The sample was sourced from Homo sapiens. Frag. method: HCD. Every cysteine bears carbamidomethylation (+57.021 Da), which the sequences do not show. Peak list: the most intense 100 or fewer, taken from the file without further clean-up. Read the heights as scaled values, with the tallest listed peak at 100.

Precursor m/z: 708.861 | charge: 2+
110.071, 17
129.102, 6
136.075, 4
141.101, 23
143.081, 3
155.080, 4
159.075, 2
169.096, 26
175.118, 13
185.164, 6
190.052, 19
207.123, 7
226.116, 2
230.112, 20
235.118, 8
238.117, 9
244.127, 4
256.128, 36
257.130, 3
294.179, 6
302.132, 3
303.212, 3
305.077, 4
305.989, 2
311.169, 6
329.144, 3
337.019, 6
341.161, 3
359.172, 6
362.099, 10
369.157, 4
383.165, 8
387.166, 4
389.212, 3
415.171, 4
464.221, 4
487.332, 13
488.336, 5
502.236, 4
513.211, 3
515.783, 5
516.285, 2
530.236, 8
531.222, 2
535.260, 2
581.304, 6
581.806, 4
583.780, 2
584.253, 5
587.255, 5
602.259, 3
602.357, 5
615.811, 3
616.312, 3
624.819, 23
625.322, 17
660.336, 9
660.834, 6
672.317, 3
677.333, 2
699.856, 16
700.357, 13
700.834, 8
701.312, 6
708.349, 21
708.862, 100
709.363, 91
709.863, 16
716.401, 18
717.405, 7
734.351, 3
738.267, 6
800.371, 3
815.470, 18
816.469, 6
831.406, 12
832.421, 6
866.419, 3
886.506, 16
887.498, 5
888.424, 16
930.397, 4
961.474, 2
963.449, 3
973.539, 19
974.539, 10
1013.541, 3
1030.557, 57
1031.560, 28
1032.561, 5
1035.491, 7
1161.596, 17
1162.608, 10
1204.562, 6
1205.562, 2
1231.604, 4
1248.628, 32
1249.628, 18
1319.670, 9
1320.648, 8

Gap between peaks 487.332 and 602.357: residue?
The two peaks differ by 115.025; this matches aspartate (D), residue mass 115.027.

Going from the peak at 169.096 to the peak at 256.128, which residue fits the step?
For a gap of 87.032, the match is serine (S), with residue mass 87.032.

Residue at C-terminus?
Residue: arginine (R).

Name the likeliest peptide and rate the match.
  PASMGSAVNDALKR 0.99

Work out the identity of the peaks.
ion	m/z
a2	141.101
int AS	159.075
b2	169.096
y1	175.118
b3-H2O	238.117
b3	256.128
b3 M+1	257.130
y2	303.212
int VND	329.144
a4	359.172
b4-H2O	369.157
b4	387.166
y4	487.332
y4 M+1	488.336
b6-H2O	513.211
y10++	515.783
y10++ M+1	516.285
b6	531.222
y11++	581.304
y11++ M+1	581.806
b7	602.259
y5	602.357
y12-H2O++	615.811
y12-H2O++ M+1	616.312
y12++	624.819
y12++ M+1	625.322
y13++	660.336
y13++ M+1	660.834
prec-H2O++	699.856
prec-H2O++ M+1	700.357
prec++	708.862
prec++ M+1	709.363
prec++ M+2	709.863
y6	716.401
y6 M+1	717.405
y7	815.470
y7 M+1	816.469
y8	886.506
b10	930.397
y9	973.539
y9 M+1	974.539
y10-NH3	1013.541
y10	1030.557
y10 M+1	1031.560
y10 M+2	1032.561
y11	1161.596
y11 M+1	1162.608
y12-NH3	1231.604
y12	1248.628
y12 M+1	1249.628
y13	1319.670